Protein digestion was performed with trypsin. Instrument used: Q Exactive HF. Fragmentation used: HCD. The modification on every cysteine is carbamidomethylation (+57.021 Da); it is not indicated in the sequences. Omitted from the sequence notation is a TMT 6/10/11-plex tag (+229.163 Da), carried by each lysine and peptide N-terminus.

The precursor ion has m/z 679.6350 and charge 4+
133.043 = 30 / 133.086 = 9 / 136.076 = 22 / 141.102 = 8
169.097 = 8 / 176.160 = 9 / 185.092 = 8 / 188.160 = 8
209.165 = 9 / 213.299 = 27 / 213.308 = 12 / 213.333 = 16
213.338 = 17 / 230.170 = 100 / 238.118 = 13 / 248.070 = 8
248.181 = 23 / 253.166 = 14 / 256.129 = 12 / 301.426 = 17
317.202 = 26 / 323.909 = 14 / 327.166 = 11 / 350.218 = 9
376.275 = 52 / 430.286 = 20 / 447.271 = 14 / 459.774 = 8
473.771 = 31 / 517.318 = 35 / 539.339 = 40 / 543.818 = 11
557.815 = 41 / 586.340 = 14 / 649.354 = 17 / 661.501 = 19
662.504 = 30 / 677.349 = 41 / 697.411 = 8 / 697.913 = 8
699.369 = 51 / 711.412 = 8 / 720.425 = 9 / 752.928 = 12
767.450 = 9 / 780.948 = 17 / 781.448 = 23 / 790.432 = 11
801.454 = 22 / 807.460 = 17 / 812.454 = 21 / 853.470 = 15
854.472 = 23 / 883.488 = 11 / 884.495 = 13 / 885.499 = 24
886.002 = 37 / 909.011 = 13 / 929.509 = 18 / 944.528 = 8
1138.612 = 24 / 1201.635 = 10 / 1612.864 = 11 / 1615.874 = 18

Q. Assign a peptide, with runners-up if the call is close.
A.
1. SLSCLRPAPPLRPSAALCYK (confident, 99%)

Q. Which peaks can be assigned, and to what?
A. 133.043 is C(cam) immonium | 136.076 is Y immonium | 141.102 is internal PA-CO | 169.097 is internal PA | 185.092 is internal PS | 230.170 is cleaved tag | 238.118 is internal PSA-H2O | 248.070 is internal SC | 256.129 is internal PSA | 317.202 is b1 | 327.166 is internal PSAA | 376.275 is y1 | 430.286 is b2 | 473.771 is b6²⁺ | 517.318 is b3 | 539.339 is y2 | 557.815 is b8²⁺ | 649.354 is a4 | 677.349 is b4 | 699.369 is y3 | 711.412 is b11²⁺ | 752.928 is y11²⁺ | 780.948 is b12-NH3²⁺ | 781.448 is b12-NH3²⁺ isotope | 790.432 is b5 | 801.454 is y12²⁺ | 812.454 is y4 | 883.488 is y5 | 885.499 is y14²⁺ | 886.002 is y14²⁺ isotope | 929.509 is b6-NH3 | 1138.612 is y8

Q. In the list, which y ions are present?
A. y1, y2, y3, y4, y5, y8, y11, y12 and y14.

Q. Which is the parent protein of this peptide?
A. Rho guanine nucleotide exchange factor 7 (Arhgef7, Q9ES28), residues 630 to 649.